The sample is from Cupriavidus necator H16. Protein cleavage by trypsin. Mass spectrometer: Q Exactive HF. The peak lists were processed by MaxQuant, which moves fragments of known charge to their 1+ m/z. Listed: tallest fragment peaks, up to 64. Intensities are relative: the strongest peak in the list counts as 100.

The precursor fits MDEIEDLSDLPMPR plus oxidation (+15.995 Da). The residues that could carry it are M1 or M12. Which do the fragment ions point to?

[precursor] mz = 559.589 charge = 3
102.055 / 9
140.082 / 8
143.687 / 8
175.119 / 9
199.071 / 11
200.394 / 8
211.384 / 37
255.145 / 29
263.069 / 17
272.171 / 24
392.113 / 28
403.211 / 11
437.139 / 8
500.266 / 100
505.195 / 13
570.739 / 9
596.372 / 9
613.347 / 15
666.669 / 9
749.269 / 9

M1, not M12, is consistent with b2 at 263.069, b3 at 392.113 and y4 at 500.266. The modification lies on M1, hence M[+15.9949]DEIEDLSDLPMPR.

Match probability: 0.99
Interpreted peaks: 102.055 = imm(E), 175.119 = y1, 199.071 = b2-CH4SO, 255.145 = y2-NH3, 263.069 = b2, 272.171 = y2, 392.113 = b3, 403.211 = y3, 500.266 = y4, 505.195 = b4, 613.347 = y5, 749.269 = b6